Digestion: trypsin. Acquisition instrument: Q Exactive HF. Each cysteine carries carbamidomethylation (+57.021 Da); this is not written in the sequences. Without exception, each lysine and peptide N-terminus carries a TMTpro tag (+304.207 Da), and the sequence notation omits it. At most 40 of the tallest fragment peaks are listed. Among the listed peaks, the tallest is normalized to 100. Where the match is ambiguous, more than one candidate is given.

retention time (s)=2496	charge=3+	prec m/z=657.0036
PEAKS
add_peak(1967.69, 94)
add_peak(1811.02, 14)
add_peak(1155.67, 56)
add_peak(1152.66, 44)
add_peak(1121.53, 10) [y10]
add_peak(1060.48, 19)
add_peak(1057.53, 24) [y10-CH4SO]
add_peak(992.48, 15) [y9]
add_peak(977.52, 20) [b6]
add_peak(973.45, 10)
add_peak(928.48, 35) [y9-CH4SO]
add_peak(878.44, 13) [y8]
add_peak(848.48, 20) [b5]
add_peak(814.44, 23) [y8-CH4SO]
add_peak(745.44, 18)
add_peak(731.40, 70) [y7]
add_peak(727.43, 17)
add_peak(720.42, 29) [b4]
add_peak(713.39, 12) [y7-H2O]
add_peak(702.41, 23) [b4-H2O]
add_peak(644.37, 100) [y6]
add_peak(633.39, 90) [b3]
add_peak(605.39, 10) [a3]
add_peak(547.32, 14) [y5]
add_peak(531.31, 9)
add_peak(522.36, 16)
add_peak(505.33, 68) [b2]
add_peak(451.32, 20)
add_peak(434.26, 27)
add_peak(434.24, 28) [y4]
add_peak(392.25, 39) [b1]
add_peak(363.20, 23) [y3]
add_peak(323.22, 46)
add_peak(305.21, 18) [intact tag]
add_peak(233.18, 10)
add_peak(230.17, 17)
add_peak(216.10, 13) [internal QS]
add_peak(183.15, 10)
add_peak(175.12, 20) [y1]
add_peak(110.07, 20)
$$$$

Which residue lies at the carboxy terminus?
R, that is, arginine.

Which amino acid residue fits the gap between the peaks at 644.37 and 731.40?
Observed 87.03, residue mass 87.03, matched to serine (S).

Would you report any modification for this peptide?
Yes; oxidation on M8.

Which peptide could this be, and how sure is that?
* SLQSQENM[Oxidation]SPLASTR: confident

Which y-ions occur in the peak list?
y1, y3, y4, y5, y6, y7, y8, y9 and y10.

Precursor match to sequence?
Calculated m/z 657.0042 implies an error of -0.9 ppm.

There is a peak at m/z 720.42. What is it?
That peak, m/z 720.42, is b4: the first 4 residues (SLQS), charge 1+.

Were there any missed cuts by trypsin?
Missed cleavages: none.